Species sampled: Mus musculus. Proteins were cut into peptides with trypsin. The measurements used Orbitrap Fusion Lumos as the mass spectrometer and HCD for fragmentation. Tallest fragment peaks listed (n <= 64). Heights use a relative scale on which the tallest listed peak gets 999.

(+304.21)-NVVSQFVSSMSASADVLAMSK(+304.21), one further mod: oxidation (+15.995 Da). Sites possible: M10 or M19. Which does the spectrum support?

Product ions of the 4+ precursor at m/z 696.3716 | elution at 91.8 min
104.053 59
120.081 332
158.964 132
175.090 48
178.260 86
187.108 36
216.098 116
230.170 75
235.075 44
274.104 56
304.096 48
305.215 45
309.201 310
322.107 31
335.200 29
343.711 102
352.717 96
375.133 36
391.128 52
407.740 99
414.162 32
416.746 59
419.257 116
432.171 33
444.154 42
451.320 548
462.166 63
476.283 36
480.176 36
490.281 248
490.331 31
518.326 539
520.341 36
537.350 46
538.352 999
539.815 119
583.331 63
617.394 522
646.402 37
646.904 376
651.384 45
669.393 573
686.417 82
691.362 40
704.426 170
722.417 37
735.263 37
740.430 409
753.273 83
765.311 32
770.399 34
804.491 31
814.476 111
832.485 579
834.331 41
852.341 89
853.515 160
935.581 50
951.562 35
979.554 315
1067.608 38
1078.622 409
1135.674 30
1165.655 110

M10 fits y3 at 669.393, y4 at 740.430 and y5 at 853.515; the alternative, M19, fails to. Position of the modification: M10. Written out: (+304.21)-NVVSQFVSSM(+15.99)SASADVLAMSK(+304.21).

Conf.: 0.99
Fragment ions: 538.352 (y2); 832.485 (b5); 669.393 (y3); 451.320 (y1); 518.326 (b2); 617.394 (b3); 1078.622 (b7); 740.430 (y4); 120.081 (imm. F); 979.554 (b6); 704.426 (b4); 853.515 (y5); 419.257 (b1); 216.098 (int SQ); 814.476 (b5-H2O); 1165.655 (b8); 686.417 (b4-H2O); 104.053 (imm. M); 274.104 (int SAD); 304.096 (int SSM(+15.99)-H2O); 651.384 (y3-H2O); 305.215 (whole tag); 235.075 (int SM(+15.99)); 1067.608 (y7); 722.417 (y4-H2O); 520.341 (y2-H2O); 187.108 (int VS); 951.562 (a6); 322.107 (int SSM(+15.99)); 490.331 (a2); 804.491 (a5); 335.200 (y3 2+)